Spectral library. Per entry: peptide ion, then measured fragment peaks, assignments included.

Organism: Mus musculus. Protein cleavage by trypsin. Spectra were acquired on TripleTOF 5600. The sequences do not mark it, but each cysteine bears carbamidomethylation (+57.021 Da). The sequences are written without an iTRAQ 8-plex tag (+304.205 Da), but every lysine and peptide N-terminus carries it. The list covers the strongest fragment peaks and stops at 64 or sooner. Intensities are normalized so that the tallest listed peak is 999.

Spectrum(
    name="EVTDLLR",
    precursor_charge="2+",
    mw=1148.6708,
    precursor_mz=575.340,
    masses=[1009.576, 1007.585, 1005.589, 1005.561, 1003.570, 991.562, 985.562, 931.481, 929.478, 862.476, 847.434, 845.499, 845.469, 834.466, 827.460, 803.469, 749.405, 749.385, 716.438, 716.414, 710.367, 702.396, 701.392, 690.414, 662.419, 617.368, 601.354, 601.334, 577.317, 533.321, 490.284, 488.271, 487.257, 470.232, 451.312, 434.251, 419.261, 406.252, 404.276, 401.287, 323.217, 305.210, 288.204, 271.176, 229.117, 221.193, 219.193, 203.185, 201.183, 199.183, 175.118, 171.056, 166.965, 162.095, 161.112, 160.087, 158.092, 153.107, 147.110, 145.109, 143.107, 143.094, 141.095, 134.992],
    heights=[203, 254, 131, 167, 261, 134, 152, 152, 127, 145, 123, 233, 999, 103, 130, 101, 518, 394, 291, 181, 114, 175, 108, 312, 101, 116, 101, 108, 363, 145, 121, 213, 167, 112, 232, 505, 138, 152, 125, 641, 146, 221, 108, 146, 131, 110, 175, 173, 364, 130, 808, 123, 262, 219, 152, 686, 131, 118, 116, 123, 138, 108, 210, 102],
    annotation=["", "", "", "", "", "", "", "", "", "b5", "", "", "", "", "", "", "b4", "", "y6", "", "", "", "", "", "", "y5", "", "", "", "b2", "", "", "", "", "", "b1", "", "", "", "y3", "", "cleaved tag", "y2", "y2-NH3", "", "", "", "", "", "", "y1", "", "", "", "", "", "y1-NH3", "", "", "", "", "", "", ""]
)
Confidence: strong
Competing matches: EVTDILR (very weak)